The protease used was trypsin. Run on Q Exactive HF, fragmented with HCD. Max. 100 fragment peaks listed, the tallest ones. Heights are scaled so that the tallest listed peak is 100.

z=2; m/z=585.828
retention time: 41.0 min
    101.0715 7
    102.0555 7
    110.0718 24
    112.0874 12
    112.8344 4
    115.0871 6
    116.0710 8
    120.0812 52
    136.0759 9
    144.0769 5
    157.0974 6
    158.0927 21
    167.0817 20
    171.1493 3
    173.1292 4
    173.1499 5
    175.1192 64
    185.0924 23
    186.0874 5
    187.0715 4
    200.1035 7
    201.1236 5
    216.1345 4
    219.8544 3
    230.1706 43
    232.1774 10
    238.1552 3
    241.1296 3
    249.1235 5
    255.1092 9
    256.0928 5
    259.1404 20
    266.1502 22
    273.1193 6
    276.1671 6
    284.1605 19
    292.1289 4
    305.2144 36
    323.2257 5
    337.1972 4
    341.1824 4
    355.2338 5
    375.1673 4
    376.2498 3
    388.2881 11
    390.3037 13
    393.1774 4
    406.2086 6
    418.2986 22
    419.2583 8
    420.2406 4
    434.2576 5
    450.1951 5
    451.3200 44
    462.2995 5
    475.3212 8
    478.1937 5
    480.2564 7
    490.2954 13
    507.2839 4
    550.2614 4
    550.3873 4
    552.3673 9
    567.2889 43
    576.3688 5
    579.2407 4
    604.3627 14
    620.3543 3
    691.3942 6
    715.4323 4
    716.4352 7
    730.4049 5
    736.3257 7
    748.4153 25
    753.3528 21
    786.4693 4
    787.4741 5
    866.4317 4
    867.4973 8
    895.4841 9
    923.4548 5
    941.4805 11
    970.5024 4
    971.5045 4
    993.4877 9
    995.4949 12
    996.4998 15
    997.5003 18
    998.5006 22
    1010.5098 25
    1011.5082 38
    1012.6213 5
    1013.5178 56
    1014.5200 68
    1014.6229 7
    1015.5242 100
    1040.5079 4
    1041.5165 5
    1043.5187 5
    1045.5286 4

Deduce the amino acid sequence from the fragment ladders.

The 2+ precursor at m/z 585.828 corresponds to a neutral mass of 1169.641 Da.

y series, C-terminal residue first, counted from water plus a proton (19.018):
y1 175.1192: +156.1014 = R
y2 276.1671: +101.0479 = T
y4 480.2564: +204.0893 = possibly F + G (order not shown)
y5 567.2889: +87.0325 = S
y 753.3528: +186.0639 = possibly W, or A + D, or E + G (order not shown)
From the final y ion to the whole peptide (MH+): 417.30 = L/I with the terminal +304.21

b series | from N-terminus | start H+ (1.007):
b1 418.2986: +417.2913 = L/I with the terminal +304.21
b2 475.3212: +57.0226 = G
b3 604.3627: +129.0415 = E
b4 691.3942: +87.0315 = S
b5 748.4153: +57.0211 = G
b6 895.4841: +147.0688 = F
The gap from the last b ion to the whole peptide (MH+, less water) is 257.15, which corresponds to possibly R + T (order not shown)

Peptide match [TMTpro]-IGESGFTR; calc. mass 1169.637 Da. Telling L from I takes more than these masses.

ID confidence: 0.99
Explained peaks:
ion	m/z
immonium E	102.0555
immonium R-NH3	112.0874
immonium F	120.0812
y1-NH3	158.0927
y1	175.1192
y2-NH3	259.1404
y2	276.1671
internal-SGF	292.1289
tag ion	305.2144
a1	390.3037
internal-SGFT	393.1774
y3-NH3	406.2086
b1	418.2986
b2	475.3212
y4	480.2564
y5-NH3	550.2614
y5	567.2889
a3	576.3688
b3	604.3627
b4	691.3942
b5-H2O	730.4049
y7-NH3	736.3257
b5	748.4153
y7	753.3528
b6	895.4841